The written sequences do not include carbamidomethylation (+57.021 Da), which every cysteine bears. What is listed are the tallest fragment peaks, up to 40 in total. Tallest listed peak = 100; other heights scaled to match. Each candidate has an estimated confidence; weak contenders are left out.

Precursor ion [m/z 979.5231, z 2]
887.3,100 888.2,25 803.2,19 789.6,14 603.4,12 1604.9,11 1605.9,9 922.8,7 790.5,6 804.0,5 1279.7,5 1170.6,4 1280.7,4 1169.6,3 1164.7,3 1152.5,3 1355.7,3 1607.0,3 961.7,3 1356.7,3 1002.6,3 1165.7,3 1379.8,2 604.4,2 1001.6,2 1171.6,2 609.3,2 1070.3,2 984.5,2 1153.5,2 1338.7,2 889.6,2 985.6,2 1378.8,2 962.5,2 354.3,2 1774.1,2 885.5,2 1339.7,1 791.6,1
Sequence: NAPAPEVDYLVWPIVFK [99%]
Mods: none | Theoretical neutral mass: 1957.0349 Da | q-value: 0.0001 | Precursor neutral mass: 1957.032 Da
Interpreted peaks: 354.3 is b4, 603.4 is y5, 604.4 is y5+i, 789.6 is y6, 790.5 is y6+i, 803.2 is y13(2+), 887.3 is y15(2+), 922.8 is y16(2+), 984.5 is y8-17, 1001.6 is y8, 1152.5 is b11-17, 1153.5 is b11-17+i, 1164.7 is y9, 1165.7 is y9+i, 1169.6 is b11, 1279.7 is y10, 1280.7 is y10+i, 1338.7 is b12-17, 1339.7 is b12-17+i, 1355.7 is b12, 1356.7 is b12+i, 1378.8 is y11, 1604.9 is y13, 1605.9 is y13+i

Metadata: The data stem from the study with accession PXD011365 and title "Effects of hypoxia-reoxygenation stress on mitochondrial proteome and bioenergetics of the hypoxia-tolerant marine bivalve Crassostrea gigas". Material from Magallana gigas was analysed. Recorded for this sample: material: gill mitochondria; extract: phosphoprotein-enriched mitochondrial proteins. The proteins underwent trypsin digestion. Fragment m/z values are accurate only to about 0.5.